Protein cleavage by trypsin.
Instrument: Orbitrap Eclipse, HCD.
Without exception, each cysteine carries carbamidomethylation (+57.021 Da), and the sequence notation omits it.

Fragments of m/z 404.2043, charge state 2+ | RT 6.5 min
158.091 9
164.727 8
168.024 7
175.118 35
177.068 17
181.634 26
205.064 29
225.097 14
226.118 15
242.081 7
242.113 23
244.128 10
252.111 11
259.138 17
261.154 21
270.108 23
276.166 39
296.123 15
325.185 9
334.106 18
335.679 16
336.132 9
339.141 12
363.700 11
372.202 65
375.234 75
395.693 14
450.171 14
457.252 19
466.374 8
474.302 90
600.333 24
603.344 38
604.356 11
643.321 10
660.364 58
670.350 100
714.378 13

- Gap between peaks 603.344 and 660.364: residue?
  The observed gap, 57.020, agrees with the residue mass of glycine (G), 57.021.

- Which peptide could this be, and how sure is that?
  M(ox)GEVVTR
Reliability: 99%
Lower-ranked matches: -

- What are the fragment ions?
  158.091 = y_1-NH3, 175.118 = y_1, 177.068 = a_2, 205.064 = b_2, 259.138 = y_2-NH3, 270.108 = b_3-CH4SO, 276.166 = y_2, 334.106 = b_3, 372.202 = precursor-CH4SO(2+), 375.234 = y_3, 395.693 = precursor-NH3(2+), 474.302 = y_4, 603.344 = y_5, 660.364 = y_6